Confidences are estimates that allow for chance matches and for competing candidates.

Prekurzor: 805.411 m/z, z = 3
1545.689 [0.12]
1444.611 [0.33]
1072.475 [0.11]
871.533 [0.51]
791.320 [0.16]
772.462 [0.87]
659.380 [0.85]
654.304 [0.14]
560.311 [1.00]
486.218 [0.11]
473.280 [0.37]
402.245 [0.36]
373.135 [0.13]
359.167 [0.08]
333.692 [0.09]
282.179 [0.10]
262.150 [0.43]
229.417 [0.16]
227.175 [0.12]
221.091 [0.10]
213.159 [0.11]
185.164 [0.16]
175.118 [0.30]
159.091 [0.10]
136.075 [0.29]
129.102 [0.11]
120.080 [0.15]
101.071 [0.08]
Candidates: {"GYAGEDPTPALEGADVVLVSAGVAR": "90%"}
Mods: none
Chemical formula: C105H168N28O37
Calculated monoisotopic mass: 2413.2125 Da
Matched intensity: 77%
Bond coverage: 11 of 24
Organism: Vibrio cholerae
Residues whose order the peaks leave open: G1-Y2, A3-T8, P9-L11, E12-D15, G22-A24
Labelled peaks: 175.118 [y1 +R] | 402.245 [y4 +GVA] | 473.280 [y5 +A] | 560.311 [y6 +S] | 659.380 [y7 +V] | 772.462 [y8 +L] | 871.533 [y9 +V] | 221.091 [b2 +GY] | 791.320 [b8] | 1072.475 [b11 +PAL] | 1444.611 [b15] | 185.164 [int(VL-28)] | 213.159 [int(VL)] | 282.179 [int(PAL)] | 373.135 [int(AGED)] | 136.075 [Y immonium]

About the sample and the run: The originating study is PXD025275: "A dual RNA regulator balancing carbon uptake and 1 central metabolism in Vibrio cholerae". This sample is of Vibrio cholerae O1 biovar El Tor str. N16961 origin. Recorded for this sample: material: cell lysate immunoprecipitate; genotype: wild type with empty vector control; treatment: anti-FLAG pull-down; medium: LB; time: mid-log phase. Enzymatic digestion was performed using trypsin. Which instrument and fragmentation? Q Exactive Plus and HCD.